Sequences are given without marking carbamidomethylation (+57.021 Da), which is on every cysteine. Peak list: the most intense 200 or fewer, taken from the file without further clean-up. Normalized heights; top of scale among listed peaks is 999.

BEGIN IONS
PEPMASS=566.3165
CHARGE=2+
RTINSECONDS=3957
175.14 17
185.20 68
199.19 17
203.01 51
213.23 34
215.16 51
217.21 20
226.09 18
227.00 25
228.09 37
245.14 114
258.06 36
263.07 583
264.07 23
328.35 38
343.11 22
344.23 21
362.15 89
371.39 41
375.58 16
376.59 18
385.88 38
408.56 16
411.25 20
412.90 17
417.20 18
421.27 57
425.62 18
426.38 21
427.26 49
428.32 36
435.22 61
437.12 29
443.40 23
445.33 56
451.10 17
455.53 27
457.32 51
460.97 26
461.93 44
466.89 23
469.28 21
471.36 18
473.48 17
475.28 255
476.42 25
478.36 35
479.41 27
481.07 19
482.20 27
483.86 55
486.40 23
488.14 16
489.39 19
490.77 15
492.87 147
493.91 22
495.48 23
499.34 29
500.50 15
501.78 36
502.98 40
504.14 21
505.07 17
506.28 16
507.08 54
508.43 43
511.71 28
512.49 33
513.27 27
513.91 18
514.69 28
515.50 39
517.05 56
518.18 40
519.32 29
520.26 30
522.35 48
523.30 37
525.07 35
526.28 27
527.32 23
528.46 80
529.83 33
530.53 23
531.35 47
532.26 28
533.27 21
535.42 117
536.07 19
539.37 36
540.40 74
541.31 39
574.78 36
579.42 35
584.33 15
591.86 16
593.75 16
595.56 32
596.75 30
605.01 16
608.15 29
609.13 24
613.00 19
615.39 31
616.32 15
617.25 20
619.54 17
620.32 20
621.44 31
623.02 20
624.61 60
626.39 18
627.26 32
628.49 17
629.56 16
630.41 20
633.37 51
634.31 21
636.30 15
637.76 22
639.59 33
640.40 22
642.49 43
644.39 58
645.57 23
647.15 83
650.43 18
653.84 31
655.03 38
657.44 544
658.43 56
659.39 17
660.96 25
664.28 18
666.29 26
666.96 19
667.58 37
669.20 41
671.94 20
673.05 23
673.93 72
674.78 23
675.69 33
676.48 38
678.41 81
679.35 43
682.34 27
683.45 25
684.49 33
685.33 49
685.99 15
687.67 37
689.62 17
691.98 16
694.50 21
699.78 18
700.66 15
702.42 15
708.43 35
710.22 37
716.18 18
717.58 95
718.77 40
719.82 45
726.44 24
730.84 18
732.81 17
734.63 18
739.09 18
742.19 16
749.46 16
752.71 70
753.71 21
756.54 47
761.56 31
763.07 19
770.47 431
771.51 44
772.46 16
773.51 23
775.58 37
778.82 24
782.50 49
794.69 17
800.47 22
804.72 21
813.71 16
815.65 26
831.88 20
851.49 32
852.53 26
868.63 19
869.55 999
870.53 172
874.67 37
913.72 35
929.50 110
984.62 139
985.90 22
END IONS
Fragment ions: 245.14 = y2-H2O, 263.07 = y2, 362.15 = y3, 427.26 = b4-H2O, 445.33 = b4, 475.28 = y4, 476.42 = y4 iso1, 492.87 = b9 2+, 657.44 = b6, 658.43 = b6 iso1, 770.47 = b7, 771.51 = b7 iso1, 851.49 = b8-H2O, 869.55 = b8, 870.53 = b8 iso1, 929.50 = y8, 984.62 = b9
Peptide call: TTNKIVLVDE
ID confidence: very strong, 99%
Formula: C49H86N12O18
Precursor error: +0.1 ppm
Explained intensity: 41%
Bond coverage: 6 of 9
Protein: Phosphoribosylaminoimidazole-succinocarboxamide synthase (ade7, Q9UUB4)
Position in protein: 218-227
Order taken from the database: N3-K4, I5-V6

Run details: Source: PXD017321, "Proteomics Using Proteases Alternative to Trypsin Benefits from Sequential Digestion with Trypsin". Species: Schizosaccharomyces pombe OY26. Sample conditions: strain: oy26; material: whole cell lysate; extract: in-gel digest with GluC. Proteins were cut into peptides with Glu-C. Acquisition: CID on LTQ Orbitrap Elite. The fragment scans are low resolution (about ±0.5 m/z).